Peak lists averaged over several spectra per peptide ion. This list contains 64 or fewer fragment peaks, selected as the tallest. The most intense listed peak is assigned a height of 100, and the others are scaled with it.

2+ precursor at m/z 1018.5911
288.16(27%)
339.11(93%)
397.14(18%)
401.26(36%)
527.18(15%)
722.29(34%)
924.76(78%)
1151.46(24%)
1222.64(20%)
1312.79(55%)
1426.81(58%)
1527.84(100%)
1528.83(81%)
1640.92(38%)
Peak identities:
- 288.16: y2+
- 401.26: y3+
- 1312.79: y11+
- 1426.81: y12+
- 1527.84: y13+
- 1640.92: y14+
- 1528.83: y13+ isotope
Candidate: GIPQITNTVIQDLIELIR (prob. 90%)
Mods: none
Calculated monoisotopic mass: 2035.1677 Da
Intensity explained: 58%
Backbone bonds with an ion: 6 of 17
Stretches of unproven order: G1-Q4, T8-E15, I17-R18

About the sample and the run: Organism(s): Zea mays. Fragmentation method: HCD. Low-resolution MS/MS; allow 0.5 m/z on fragment masses.